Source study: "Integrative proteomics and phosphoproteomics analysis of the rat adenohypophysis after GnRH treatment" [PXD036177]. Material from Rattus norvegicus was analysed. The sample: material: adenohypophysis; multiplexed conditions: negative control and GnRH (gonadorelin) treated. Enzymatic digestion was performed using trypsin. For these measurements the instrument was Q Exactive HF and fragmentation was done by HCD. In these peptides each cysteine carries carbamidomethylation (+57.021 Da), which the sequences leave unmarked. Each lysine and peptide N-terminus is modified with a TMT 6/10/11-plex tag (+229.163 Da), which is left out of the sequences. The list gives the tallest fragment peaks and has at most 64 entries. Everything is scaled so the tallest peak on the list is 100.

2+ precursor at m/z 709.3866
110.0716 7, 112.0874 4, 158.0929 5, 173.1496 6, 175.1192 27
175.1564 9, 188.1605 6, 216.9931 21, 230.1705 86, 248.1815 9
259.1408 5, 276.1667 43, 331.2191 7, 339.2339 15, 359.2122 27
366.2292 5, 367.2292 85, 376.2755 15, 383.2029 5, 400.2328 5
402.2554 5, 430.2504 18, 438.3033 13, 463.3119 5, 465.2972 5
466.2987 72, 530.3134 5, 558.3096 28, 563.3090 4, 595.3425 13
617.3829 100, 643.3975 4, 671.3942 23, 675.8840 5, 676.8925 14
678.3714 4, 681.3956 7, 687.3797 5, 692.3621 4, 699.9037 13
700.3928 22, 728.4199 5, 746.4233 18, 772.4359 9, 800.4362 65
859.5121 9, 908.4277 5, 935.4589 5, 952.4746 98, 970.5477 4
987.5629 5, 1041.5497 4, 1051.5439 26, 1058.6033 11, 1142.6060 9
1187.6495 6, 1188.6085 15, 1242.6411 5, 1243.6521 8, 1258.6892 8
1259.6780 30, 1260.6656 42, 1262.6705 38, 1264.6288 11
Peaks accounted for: 175.1192 is y1+; 276.1667 is y2+; 692.3621 is y6+; 952.4746 is y8+; 1051.5439 is y9+; 367.2292 is b1+; 466.2987 is b2+; 1142.6060 is b8+; 1243.6521 is b9+; 158.0929 is y1-NH3+; 259.1408 is y2-NH3+; 339.2339 is a1+; 438.3033 is a2+; 110.0716 is H immonium; 112.0874 is R-NH3 immonium; 230.1705 is tag ion
Leading candidate: HVPYSLSETR, near certain
Modified residues: only the fixed ones | Calculated monoisotopic mass: 1416.7564 Da | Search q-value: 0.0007 | Protein match: Canopy 4 homolog (Zebrafish) (Cnpy4, B1WC84) | Residues: 82-91 | Taxon: Rattus norvegicus | Order taken from the database: P3-Y4, S5-E8
Probably mixed in: EAQLEPGSK, charge 2, m/z 708.91; its peaks: 376.2755 is y1+; 430.2504 is b2+; 463.3119 is y2+; 558.3096 is b3+; 617.3829 is y4+; 671.3942 is b4+; 746.4233 is y5+; 800.4362 is b5+; 859.5121 is y6+; 987.5629 is y7+; 1041.5497 is b8+; 1058.6033 is y8+